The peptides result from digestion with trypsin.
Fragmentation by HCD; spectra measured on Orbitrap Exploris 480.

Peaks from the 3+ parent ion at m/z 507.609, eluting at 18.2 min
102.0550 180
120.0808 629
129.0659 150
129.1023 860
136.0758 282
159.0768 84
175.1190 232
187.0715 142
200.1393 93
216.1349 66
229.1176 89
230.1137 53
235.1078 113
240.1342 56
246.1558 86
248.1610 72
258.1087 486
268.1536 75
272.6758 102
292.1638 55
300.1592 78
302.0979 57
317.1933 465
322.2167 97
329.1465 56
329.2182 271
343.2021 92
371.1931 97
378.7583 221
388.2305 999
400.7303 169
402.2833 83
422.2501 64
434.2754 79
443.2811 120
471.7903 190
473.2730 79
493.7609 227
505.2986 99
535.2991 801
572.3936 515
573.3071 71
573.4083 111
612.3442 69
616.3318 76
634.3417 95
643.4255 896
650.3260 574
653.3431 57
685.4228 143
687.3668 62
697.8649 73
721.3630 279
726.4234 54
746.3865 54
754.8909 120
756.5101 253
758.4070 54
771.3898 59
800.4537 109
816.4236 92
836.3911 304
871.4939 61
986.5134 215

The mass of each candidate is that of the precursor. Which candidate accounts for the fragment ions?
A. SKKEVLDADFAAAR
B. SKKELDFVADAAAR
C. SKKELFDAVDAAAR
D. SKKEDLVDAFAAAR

Answer A: SKKEVLDADFAAAR. The b and y ion matches total 18 for A, 7 for B, 7 for C and 14 for D.

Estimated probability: 0.99
Peak assignments: {"y4": 388.2305, "y5": 535.2991, "imm F": 120.0808, "y6": 650.3260, "y3": 317.1933, "y8": 836.3911, "y7": 721.3630, "y1": 175.1190, "b9++": 493.7609, "b9": 986.5134, "imm E": 102.0550, "b7++": 400.7303, "b6": 685.4228, "internal-DA": 187.0715, "b7": 800.4537, "internal-EV": 229.1176, "y2": 246.1558, "internal-DA-CO": 159.0768, "b4": 473.2730, "y5++": 268.1536, "b2": 216.1349, "b8": 871.4939, "y12++": 653.3431, "internal-DAD": 302.0979}